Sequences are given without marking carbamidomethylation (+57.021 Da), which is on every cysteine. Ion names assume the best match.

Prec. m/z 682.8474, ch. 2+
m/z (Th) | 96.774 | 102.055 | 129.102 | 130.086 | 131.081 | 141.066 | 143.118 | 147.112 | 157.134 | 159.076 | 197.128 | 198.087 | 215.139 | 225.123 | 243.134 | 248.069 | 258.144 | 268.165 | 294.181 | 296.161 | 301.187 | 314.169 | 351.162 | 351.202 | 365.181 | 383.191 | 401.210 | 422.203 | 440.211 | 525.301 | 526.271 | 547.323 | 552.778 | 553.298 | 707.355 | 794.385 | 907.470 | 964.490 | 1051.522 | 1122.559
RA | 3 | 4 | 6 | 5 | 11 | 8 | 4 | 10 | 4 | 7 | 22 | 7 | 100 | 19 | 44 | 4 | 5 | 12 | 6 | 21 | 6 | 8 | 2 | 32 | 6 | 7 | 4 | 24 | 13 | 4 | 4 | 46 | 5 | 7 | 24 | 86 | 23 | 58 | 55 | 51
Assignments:
147.112 y1 +K
294.181 y2 +F
351.202 y3 +G
547.323 y5 +PV
707.355 y6 +C
794.385 y7 +S
907.470 y8 +L
964.490 y9 +G
1051.522 y10 +S
1122.559 y11 +A
243.134 b2 +EL
314.169 b3 +A
129.102 y1-H2O
130.086 y1-NH3
552.778 y11-H2O(2+)
225.123 b2-H2O
296.161 b3-H2O
383.191 b4-H2O
440.211 b5-H2O
553.298 b6-H2O
102.055 a1
215.139 a2
131.081 internal AS-CO
141.066 internal AS-H2O
159.076 internal AS
197.128 internal PV
248.069 internal SC
258.144 internal SGL
Peptide call: ELASGLSCPVGFK - 99%
Mods: only the fixed ones | Elemental formula: C60H97N15O19S | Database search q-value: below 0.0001 | Measured neutral mass: 1363.680 Da

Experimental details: Species listed for the study: Escherichia coli and Bacillus subtilis subsp. subtilis 6051-HGW. Experimental condition: strain: K12; material: cells; medium: M9 minimal medium with glucose; treatment: glucose-2-13C labeling; dose: 0% 13C2 glucose (natural abundance). Digestion of the proteins employed trypsin. Acquisition: HCD on Q Exactive Plus.